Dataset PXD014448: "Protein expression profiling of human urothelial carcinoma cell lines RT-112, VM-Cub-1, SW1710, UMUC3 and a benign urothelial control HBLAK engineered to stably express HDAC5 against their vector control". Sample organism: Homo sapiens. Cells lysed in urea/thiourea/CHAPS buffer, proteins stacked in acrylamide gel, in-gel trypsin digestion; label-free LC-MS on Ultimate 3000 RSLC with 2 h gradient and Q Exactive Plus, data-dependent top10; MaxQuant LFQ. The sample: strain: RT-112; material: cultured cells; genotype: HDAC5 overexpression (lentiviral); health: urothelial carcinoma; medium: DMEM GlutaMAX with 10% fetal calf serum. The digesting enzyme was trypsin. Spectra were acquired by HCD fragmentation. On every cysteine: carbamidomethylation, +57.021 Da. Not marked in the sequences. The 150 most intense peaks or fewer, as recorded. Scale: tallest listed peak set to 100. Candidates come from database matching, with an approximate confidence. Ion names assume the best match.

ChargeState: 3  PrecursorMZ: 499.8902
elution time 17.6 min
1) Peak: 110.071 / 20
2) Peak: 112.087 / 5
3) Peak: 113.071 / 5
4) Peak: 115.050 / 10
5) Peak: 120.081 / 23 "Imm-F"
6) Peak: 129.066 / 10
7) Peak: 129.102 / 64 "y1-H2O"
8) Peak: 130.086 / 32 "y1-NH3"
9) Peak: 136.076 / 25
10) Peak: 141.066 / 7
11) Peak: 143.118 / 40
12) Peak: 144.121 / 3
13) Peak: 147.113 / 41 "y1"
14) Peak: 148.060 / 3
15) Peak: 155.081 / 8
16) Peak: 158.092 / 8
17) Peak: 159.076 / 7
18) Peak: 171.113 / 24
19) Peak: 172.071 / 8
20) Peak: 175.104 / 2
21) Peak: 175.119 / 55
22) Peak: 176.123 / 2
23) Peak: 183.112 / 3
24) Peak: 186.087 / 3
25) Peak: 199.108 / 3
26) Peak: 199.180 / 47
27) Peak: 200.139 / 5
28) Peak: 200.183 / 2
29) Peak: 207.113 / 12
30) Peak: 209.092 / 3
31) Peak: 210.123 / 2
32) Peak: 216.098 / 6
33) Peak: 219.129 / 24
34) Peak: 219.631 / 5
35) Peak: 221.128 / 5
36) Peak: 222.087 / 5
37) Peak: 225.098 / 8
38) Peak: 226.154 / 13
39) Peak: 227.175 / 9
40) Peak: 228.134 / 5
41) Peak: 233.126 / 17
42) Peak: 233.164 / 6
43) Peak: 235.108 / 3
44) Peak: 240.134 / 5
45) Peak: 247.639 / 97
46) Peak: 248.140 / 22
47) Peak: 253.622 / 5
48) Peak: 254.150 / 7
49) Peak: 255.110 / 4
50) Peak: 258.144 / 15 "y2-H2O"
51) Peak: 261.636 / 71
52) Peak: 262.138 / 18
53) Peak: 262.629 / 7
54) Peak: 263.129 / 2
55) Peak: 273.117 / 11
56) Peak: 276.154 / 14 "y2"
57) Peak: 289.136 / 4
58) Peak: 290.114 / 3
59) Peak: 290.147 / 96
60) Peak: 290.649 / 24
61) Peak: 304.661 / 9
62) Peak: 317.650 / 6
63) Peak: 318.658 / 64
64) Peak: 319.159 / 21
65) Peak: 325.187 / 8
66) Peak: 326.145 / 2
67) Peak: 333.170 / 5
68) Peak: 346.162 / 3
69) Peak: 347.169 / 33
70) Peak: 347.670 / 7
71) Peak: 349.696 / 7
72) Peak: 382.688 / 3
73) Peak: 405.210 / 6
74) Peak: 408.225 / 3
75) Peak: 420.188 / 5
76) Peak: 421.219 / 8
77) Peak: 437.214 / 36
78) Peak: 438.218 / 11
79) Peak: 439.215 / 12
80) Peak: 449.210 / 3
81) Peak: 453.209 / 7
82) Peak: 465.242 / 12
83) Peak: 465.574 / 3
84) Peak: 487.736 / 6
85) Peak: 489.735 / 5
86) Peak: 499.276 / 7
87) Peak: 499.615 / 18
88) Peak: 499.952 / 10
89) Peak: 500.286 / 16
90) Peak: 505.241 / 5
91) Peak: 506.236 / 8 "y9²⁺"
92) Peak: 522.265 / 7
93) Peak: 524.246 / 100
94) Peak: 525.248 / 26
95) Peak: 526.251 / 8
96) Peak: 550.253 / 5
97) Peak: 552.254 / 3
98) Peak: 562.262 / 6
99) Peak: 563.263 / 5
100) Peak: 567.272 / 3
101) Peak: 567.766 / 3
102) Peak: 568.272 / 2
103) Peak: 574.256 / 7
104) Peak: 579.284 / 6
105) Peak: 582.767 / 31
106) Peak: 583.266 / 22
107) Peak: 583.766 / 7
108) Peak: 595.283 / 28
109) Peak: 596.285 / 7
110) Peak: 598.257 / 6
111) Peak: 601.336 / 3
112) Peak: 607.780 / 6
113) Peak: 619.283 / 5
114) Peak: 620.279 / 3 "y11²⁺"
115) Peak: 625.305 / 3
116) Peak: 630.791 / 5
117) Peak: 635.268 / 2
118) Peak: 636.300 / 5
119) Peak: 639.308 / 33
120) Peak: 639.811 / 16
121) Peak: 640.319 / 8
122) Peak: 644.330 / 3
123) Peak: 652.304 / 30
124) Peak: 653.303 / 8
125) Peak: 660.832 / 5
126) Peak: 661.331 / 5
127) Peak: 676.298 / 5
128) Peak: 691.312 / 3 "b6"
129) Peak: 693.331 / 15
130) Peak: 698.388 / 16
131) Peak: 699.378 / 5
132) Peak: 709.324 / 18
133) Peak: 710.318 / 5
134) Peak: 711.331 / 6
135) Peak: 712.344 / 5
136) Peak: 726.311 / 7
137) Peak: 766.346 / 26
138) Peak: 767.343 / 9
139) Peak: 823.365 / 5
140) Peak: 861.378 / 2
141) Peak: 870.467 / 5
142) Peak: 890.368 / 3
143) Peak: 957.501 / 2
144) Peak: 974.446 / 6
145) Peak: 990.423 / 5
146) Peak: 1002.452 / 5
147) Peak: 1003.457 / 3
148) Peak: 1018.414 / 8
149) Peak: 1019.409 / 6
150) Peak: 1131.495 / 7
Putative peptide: [Gln->pyro-Glu]-QFLDFGSVNACEK
Match confidence: 45%
Lower-ranked matches: something else (confidence 55%)
Measured neutral mass: 1496.649 Da